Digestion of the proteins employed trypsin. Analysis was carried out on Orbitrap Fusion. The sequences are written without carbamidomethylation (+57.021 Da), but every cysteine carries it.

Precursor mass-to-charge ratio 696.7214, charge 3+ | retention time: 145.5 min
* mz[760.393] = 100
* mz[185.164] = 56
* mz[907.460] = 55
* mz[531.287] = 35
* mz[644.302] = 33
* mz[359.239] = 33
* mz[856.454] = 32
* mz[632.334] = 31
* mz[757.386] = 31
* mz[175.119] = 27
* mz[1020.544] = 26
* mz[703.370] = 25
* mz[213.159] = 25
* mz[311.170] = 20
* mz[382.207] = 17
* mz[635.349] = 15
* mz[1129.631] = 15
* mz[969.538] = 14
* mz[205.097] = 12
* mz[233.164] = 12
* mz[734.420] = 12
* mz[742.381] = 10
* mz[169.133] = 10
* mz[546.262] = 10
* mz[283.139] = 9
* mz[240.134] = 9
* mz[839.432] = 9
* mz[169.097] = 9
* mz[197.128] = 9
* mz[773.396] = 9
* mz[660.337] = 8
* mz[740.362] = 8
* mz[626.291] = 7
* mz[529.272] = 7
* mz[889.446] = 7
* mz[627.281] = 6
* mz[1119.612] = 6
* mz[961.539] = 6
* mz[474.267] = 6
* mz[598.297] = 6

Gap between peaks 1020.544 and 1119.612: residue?
gap=99.068; residue=valine (V); residue mass=99.068

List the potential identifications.
VIPVNAFDLVLFGATGDLAR, 99%

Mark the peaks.
760.39 is y8, 185.16 is a2, 907.46 is y9, 531.29 is y5, 644.30 is int. PVNAFD, 359.24 is y3, 856.45 is b8, 632.33 is y6, 175.12 is y1, 1020.54 is y10, 703.37 is y7, 213.16 is b2, 311.17 is int. PVN, 382.21 is int. PVNA, 969.54 is b9, 205.10 is int. FG, 742.38 is y8-18, 169.13 is int. PV-28, 839.43 is b8-17, 197.13 is int. PV, 529.27 is int. PVNAF, 889.45 is y9-18, 1119.61 is y11, 474.27 is y4
Probably mixed in: SGGSNGIGFAIPANLVAEFLR (3+), giving 635.35 is y5, 734.42 is y6, 961.54 is y8, 1129.63 is y10